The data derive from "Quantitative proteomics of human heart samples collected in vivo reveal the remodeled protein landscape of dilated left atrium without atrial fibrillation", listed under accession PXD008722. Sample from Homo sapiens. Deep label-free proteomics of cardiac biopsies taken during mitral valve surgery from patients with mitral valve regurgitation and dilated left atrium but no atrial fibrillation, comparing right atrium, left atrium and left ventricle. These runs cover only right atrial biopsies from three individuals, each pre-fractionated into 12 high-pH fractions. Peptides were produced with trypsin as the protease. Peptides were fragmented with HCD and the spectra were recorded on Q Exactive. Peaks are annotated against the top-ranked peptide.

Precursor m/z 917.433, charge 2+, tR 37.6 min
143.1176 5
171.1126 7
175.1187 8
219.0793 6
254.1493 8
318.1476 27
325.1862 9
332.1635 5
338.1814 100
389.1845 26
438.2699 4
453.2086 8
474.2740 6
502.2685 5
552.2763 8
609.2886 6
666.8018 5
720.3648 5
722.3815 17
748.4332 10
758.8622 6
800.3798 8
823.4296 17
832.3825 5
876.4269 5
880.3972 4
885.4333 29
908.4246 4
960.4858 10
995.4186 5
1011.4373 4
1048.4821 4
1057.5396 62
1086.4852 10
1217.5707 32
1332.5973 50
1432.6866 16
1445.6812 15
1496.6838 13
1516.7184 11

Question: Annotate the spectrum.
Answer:
y1 +R	175.1187
y2 +Y	338.1814
y3 +D	453.2086
y4 +V	552.2763
y6 +GI	722.3815
y7 +T	823.4296
y8 +H	960.4858
y9 +P	1057.5396
y10 +C[Carbamidomethyl]	1217.5707
y10++	609.2886
y11 +D	1332.5973
y11++	666.8018
y12 +I	1445.6812
y13 +A	1516.7184
y13++	758.8622
y14++ +M[Oxidation]	832.3825
b2 +GL	171.1126
b3 +M[Oxidation]	318.1476
b4 +A	389.1845
b5 +I	502.2685
b9	1011.4373
b14	1496.6838
y14-CH4SO++	800.3798
b3-CH4SO	254.1493
b4-CH4SO	325.1862
b5-CH4SO	438.2699
b10-CH4SO	1048.4821
b14-CH4SO	1432.6866
a2	143.1176
a5	474.2740
precursor-CH4SO++	885.4333
precursor-H2O++	908.4246
int(M[Oxidation]A)	219.0793
int(LM[Oxidation]A)	332.1635

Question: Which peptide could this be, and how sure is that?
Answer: {"GLM[Oxidation]AIDC[Carbamidomethyl]PHTGIVDYR": "99%"}

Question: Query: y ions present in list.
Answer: y1, y2, y3, y4, y6, y7, y8, y9, y10, y11, y12, y13 and y14.